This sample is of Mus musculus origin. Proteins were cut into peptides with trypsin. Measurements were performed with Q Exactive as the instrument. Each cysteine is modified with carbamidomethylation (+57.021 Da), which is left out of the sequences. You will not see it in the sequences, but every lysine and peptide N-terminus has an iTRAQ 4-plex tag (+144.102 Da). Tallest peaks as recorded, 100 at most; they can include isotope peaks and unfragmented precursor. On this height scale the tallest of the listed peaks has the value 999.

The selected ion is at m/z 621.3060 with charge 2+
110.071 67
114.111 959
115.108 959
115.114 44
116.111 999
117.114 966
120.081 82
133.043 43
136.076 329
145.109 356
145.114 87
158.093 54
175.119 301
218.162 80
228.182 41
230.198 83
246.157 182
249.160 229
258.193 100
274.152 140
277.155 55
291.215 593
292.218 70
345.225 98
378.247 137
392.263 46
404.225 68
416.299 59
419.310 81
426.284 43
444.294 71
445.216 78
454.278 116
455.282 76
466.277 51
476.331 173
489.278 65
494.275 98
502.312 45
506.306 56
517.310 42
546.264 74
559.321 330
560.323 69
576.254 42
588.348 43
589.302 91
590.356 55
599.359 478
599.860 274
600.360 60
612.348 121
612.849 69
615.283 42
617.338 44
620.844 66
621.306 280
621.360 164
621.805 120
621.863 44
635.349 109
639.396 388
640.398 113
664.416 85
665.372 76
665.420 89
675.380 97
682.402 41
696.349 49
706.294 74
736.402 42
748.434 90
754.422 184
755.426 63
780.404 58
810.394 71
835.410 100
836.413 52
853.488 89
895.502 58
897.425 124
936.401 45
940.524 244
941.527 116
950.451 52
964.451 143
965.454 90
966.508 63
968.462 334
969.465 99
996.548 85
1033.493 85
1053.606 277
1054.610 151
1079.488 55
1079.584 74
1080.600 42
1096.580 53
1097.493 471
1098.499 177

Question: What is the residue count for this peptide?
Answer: 9 amino acid residues.

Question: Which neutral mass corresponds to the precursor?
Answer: 1240.597 Da; that is (m/z − 1.00728) times 2.

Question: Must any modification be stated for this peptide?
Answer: None.

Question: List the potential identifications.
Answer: EASNCFTIR (almost certain)

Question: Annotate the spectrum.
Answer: 114.111 reporter, 115.108 reporter, 115.114 reporter, 116.111 reporter, 117.114 reporter, 120.081 imm. F, 133.043 imm. C(cam), 145.109 cleaved tag, 158.093 y1-NH3, 175.119 y1, 246.157 a1, 274.152 b1, 404.225 a3, 546.264 b4, 621.306 prec++, 621.805 prec++ 13C, 696.349 y5, 706.294 b5, 810.394 y6, 897.425 y7, 936.401 b7-H2O, 950.451 y8-H2O, 968.462 y8, 969.465 y8 13C

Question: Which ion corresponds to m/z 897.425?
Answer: For m/z 897.425, the assignment is y7: the last 7 residues (SNCFTIR), charge 1+.

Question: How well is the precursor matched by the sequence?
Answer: Error -1.4 ppm vs. calculated m/z 621.3069.

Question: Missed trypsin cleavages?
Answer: None present.